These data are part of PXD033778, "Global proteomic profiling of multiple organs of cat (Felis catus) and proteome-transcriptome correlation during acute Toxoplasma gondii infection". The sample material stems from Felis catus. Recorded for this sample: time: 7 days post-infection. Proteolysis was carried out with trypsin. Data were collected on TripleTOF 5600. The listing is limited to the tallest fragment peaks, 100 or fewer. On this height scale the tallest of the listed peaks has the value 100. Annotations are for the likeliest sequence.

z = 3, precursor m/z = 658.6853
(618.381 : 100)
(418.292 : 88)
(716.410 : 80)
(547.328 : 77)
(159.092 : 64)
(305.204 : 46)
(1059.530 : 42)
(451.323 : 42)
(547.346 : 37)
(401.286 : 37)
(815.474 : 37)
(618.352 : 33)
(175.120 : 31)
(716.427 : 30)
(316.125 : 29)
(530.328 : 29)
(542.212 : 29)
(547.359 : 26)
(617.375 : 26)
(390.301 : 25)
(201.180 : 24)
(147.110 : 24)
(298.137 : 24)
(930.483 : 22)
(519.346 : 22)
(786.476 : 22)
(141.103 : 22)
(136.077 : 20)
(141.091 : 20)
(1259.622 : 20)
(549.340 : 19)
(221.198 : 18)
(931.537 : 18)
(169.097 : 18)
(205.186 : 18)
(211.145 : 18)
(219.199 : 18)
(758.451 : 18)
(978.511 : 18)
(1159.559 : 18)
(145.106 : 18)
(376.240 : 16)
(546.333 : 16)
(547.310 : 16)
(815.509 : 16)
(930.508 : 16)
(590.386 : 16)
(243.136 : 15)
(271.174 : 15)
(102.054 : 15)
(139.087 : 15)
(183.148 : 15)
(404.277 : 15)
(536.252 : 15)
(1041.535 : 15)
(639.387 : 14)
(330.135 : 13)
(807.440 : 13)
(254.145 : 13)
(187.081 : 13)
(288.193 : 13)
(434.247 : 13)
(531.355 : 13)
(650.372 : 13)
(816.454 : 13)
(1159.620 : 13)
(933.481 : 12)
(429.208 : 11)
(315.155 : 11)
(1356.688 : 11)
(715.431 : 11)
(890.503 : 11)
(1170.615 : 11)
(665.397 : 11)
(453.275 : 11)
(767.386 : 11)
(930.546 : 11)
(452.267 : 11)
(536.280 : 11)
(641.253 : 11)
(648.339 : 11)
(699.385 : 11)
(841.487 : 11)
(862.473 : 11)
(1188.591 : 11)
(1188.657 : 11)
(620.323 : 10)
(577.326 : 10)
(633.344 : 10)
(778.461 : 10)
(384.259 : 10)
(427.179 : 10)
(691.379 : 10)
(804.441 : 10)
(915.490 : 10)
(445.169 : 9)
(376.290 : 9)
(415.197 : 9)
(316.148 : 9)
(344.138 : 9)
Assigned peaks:
ion	m/z
immonium E	102.05
immonium W	159.09
y1	175.12
y2-NH3	271.17
y3-NH3	384.26
a1	390.30
y3	401.29
int(VWE)	415.20
b1	418.29
int(PAEE)	427.18
a2	519.35
y4	530.33
int(PAEED)	542.21
b2	547.35
a3	590.39
b3	618.38
y5-NH3	699.39
b4	715.43
y5	716.41
b5	786.48
y6	815.47
y7	930.51
y8-H2O	1041.54
y8	1059.53
b8	1159.56
y9	1188.59
y10	1259.62
y11	1356.69
Sequence: [iTRAQ8plex]-LEAPAEEDVWEILR (99%)
Modifications: an iTRAQ 8-plex tag on the N-terminus
Calculated monoisotopic mass: 1973.0413 Da
Backbone bonds with an ion: 12 of 13
Protein: Myosin binding protein C3 (MYBPC3, A0ABI7YZK1)
Residues: 311-324
Species: Felis catus
Precursor neutral mass: 1973.034 Da